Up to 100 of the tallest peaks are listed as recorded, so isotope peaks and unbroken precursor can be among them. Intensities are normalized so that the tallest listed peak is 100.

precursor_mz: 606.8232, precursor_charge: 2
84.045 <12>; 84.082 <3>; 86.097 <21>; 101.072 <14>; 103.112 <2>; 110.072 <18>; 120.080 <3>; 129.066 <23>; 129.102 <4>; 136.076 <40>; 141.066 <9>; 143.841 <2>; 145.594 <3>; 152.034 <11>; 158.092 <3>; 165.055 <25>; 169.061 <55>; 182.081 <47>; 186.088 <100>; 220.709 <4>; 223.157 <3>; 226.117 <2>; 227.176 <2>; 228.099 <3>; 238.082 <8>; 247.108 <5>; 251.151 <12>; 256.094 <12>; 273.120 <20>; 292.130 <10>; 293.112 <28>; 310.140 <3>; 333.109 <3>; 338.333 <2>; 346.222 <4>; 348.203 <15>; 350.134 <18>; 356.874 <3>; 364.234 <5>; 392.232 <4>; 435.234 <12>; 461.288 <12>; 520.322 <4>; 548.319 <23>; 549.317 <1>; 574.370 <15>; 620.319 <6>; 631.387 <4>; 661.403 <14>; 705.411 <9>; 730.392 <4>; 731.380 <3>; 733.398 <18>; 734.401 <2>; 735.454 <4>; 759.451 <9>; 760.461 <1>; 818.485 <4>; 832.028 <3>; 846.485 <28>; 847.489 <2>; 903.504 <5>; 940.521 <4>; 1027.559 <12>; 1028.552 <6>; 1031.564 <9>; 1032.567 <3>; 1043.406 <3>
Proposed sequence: GQSPLHILGQY
Estimated confidence: 0.99
Modified residues: none
Calculated monoisotopic mass: 1211.6299 Da
Precursor error: +1.6 ppm
Share of listed intensity explained: 74%
Backbone bonds with an ion: 8 of 10
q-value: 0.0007
Taxon: Homo sapiens
Labelled peaks: 84.045 = imm. Q-17 | 86.097 = imm. L/I | 101.072 = imm. Q | 110.072 = imm. H | 136.076 = imm. Y | 158.092 = a2 | 169.061 = b2-17 | 182.081 = y1 | 186.088 = b2 | 223.157 = internal-LH-28 | 227.176 = internal-IL | 251.151 = internal-LH | 256.094 = b3-17 | 273.120 = b3 | 292.130 = y2-18 | 293.112 = y2-17 | 310.140 = y2 | 348.203 = internal-PLH | 350.134 = y3-17 | 364.234 = internal-LHI | 435.234 = internal-SPLH | 461.288 = internal-PLHI | 574.370 = internal-PLHIL | 620.319 = b6 | 730.392 = y6 | 733.398 = b7 | 734.401 = b7 13C | 818.485 = a8 | 846.485 = b8 | 847.489 = b8 13C | 903.504 = b9 | 940.521 = y8 | 1027.559 = y9 | 1031.564 = b10 | 1032.567 = b10 13C

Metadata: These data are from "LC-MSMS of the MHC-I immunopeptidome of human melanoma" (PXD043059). The sample was sourced from Homo sapiens. Recorded for this sample: extract: MHC class I immunoprecipitated peptides. Take into account that no protease digestion was applied to these peptides. The spectra were recorded on orbitrap.